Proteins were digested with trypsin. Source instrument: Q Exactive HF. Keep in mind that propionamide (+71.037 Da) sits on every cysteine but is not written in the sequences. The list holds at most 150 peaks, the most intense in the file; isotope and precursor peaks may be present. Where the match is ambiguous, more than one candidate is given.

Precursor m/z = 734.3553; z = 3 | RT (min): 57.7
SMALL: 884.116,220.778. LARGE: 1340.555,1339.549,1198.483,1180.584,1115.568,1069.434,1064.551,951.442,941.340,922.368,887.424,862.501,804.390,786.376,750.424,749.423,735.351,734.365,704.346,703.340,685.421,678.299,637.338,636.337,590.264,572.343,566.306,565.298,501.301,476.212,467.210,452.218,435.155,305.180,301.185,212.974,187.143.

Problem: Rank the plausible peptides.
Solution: KADCTITM[Oxidation]ADSDLLALM[Oxidation]TGK (secure)

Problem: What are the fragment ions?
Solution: 305.18: y3; 452.22: y4; 565.30: y5; 636.34: y6; 749.42: y7; 862.50: y8; 1064.55: y10; 590.26: b5; 703.34: b6; 804.39: b7; 951.44: b8; 476.21: b8++; 1339.55: b12; 501.30: y5-CH4SO; 572.34: y6-CH4SO; 685.42: y7-CH4SO; 786.38: b7-H2O; 887.42: b8-CH4SO; 467.21: b8-H2O++; 435.16: internal TM[Oxidation]AD; 566.31: y5 isotope; 637.34: y6 isotope; 704.35: b6 isotope; 750.42: y7 isotope; 1340.56: b12 isotope

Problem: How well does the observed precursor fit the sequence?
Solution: A theoretical m/z of 734.3548 puts the error at +0.7 ppm.